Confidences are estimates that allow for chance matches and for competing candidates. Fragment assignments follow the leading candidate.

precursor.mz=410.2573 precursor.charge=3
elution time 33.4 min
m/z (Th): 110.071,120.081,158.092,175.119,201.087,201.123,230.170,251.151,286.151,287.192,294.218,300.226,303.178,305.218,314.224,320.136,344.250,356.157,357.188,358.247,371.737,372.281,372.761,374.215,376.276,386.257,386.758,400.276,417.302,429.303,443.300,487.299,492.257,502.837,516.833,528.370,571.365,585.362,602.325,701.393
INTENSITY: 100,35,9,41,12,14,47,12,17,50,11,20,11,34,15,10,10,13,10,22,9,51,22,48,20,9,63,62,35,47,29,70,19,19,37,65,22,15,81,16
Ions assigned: 175.119: y1 | 303.178: y2 | 374.215: y3 | 487.299: y4 | 602.325: y5 | 701.393: y6 | 528.370: b3 | 314.224: b4^2 | 371.737: b5^2 | 158.092: y1-NH3 | 286.151: y2-NH3 | 357.188: y3-NH3 | 305.218: b4-H2O^2 | 230.170: tag ion
Possible identities:
1. GLK(+229.16)VDLAQR	confident
Calculated monoisotopic mass: 1227.7502 Da
Matched intensity: 38%
Bond coverage: 6 of 8
Source protein: Heterogeneous nuclear ribonucleoprotein U-like protein 2 (HNRNPUL2, Q1KMD3)
Protein's organism: Homo sapiens

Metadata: The material is from Homo sapiens. Experimental condition: material: cultured cells. Protease for the digest: trypsin. Instrument: Orbitrap Fusion Lumos, HCD.